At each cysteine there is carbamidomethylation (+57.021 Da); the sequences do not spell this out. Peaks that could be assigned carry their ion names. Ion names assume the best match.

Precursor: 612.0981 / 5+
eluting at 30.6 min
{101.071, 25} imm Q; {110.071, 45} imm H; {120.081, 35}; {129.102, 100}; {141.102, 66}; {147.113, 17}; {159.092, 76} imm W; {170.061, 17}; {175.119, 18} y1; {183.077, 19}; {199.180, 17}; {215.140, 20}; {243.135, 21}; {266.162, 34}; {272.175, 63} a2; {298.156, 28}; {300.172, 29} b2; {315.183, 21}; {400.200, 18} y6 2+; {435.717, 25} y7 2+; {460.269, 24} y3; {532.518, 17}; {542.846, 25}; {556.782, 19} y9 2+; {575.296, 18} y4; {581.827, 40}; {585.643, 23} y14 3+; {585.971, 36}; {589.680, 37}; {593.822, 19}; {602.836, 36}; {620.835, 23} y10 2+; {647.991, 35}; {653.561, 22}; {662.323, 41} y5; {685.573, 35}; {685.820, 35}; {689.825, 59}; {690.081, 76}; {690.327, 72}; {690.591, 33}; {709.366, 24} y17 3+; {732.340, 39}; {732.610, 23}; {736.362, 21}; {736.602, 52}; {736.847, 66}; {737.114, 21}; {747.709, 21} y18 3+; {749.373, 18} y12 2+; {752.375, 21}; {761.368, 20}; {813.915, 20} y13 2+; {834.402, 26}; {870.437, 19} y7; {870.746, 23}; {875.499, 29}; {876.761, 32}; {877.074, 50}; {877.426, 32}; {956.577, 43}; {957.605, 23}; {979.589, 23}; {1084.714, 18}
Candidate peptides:
- LWKEEEDGQWKEEQKLEAHSDWVR via the M+1 peak [very likely, 90%]
Modified residues: none
Formula: C136H199N37O44
Calculated monoisotopic mass: 3054.4472 Da
Share of listed intensity explained: 26%
Cleavages seen: 14 of 23
From protein: Protein SEC13 homolog (SEC13, P55735)
Organism: Homo sapiens

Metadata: Biological source: Homo sapiens. The digestion used trypsin. Precursor fragmentation: HCD.